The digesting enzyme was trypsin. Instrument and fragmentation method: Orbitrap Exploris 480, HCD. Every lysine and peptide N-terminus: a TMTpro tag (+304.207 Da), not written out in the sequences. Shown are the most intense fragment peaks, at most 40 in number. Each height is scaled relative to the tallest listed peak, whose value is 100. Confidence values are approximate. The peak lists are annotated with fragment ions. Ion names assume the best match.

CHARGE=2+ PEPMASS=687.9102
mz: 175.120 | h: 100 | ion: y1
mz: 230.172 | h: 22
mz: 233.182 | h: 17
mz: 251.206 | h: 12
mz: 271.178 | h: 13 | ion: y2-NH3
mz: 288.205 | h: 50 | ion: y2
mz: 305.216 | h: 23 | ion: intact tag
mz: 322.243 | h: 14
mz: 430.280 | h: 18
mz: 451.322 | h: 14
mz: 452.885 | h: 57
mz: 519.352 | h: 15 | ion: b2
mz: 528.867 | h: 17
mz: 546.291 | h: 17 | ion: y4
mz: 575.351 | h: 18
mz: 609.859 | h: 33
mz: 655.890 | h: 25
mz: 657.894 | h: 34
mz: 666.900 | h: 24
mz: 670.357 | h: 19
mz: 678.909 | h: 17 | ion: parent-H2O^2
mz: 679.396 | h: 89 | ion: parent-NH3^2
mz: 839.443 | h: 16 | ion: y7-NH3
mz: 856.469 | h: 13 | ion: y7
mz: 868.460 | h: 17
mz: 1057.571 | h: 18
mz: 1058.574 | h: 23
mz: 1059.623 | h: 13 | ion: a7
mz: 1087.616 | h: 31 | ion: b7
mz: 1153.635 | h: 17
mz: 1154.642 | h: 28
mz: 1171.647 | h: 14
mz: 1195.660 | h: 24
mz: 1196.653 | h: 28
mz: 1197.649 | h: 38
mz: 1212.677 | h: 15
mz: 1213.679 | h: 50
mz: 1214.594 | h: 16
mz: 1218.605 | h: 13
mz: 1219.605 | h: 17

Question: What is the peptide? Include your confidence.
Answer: {"TIPGREELR": "95%"}

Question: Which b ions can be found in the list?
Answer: b2 and b7.

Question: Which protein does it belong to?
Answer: Disks large-associated protein 3 (Dlgap3, Q6PFD5), residues 613 to 621.